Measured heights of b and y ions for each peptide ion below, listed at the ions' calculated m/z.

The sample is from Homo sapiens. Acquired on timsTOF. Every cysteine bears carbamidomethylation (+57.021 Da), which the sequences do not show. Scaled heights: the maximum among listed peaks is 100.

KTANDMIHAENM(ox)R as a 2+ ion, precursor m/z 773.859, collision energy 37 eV
230.150 89 b2
415.230 37 b4
530.257 39 b5
565.240 93 y4
636.277 26 y5
773.336 60 y6
774.381 100 b7
886.420 49 y7
911.440 66 b8
982.477 42 b9
1017.460 37 y8
1111.520 32 b10
1132.487 36 y9
1225.563 62 b11
1418.615 35 y12

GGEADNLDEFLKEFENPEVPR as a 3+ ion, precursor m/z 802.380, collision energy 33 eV
244.093 60 b3
299.171 89 y5^2
315.130 46 b4
356.193 31 y6^2
371.240 100 y3
430.157 48 b5
494.248 64 y8^2
500.283 52 y4
544.200 43 b6
558.770 38 y9^2
597.336 80 y5
622.817 75 y10^2
645.304 29 b12^2
657.284 42 b7
679.359 24 y11^2
709.825 44 b13^2
711.378 35 y6
752.893 41 y12^2
772.311 20 b8
783.360 44 b14^2
817.415 31 y13^2
840.421 32 y7
874.928 22 y14^2
901.353 32 b9
904.902 33 b16^2
931.470 38 y15^2
953.429 30 b17^2
987.489 34 y8
988.492 54 y16^2
1046.005 56 y17^2
1048.422 23 b10
1081.524 26 y18^2
1116.532 40 y9
1146.045 41 y19^2
1161.506 23 b11
1418.643 38 b13

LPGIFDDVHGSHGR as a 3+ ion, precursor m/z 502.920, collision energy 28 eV
228.619 32 y4^2
232.140 19 y2
257.130 25 y5^2
268.166 19 b3
325.660 67 y6^2
369.199 13 y3
375.194 56 y7^2
432.707 15 y8^2
456.231 13 y4
490.221 19 y9^2
497.753 12 b9^2
513.253 100 y5
526.264 16 b10^2
563.755 57 y10^2
620.297 78 y11^2
638.309 10 b12^2
643.345 10 b6
648.808 87 y12^2
650.312 29 y6
697.334 43 y13^2
749.380 20 y7
758.372 6 b7
857.440 24 b8
864.407 8 y8
979.434 9 y9
1126.502 7 y10
1296.608 6 y12

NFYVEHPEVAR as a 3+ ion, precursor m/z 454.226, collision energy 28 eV
246.156 15 y2
262.119 13 b2
286.164 10 y5^2
345.224 9 y3
354.693 7 y6^2
419.214 20 y7^2
425.182 8 b3
468.749 18 y8^2
474.267 11 y4
550.280 11 y9^2
571.320 100 y5
623.814 9 y10^2
708.379 10 y6
837.421 11 y7
936.490 7 y8

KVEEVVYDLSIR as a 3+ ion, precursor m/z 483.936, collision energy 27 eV
288.203 17 y2
357.213 16 b3
375.235 46 y3
486.256 18 b4
488.319 28 y4
538.287 26 b9^2
585.324 100 b5
603.346 67 y5
684.393 22 b6
766.409 62 y6
847.456 9 b7
865.478 24 y7
962.483 14 b8
1075.567 14 b9

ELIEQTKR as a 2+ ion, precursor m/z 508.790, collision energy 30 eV
243.134 10 b2
303.214 10 y2
356.218 10 b3
404.262 45 y3
485.261 8 b4
532.320 44 y4
613.319 5 b5
661.363 100 y5
774.447 68 y6
887.531 5 y7

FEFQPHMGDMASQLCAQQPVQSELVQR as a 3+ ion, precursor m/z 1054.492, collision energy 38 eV
303.178 22 y2
402.246 44 y3
430.235 59 y7^2
515.330 22 y4
528.296 13 y9^2
552.245 16 b4
592.325 43 y10^2
644.373 34 y5
691.873 67 y12^2
731.405 27 y6
753.811 49 b13^2
786.357 27 b6
810.353 37 b14^2
859.463 22 y7
890.368 31 b15^2
925.887 16 b16^2
935.976 25 y16^2
989.916 26 b17^2
1053.945 29 b18^2
1055.584 100 y9
1089.446 20 b9
1094.528 32 y19^2
1152.006 28 b20^2
1183.643 25 y10
1216.035 16 b21^2
1291.523 27 b11
1311.702 22 y11
1369.644 29 y24^2
1380.614 28 b24^2
1430.149 45 b25^2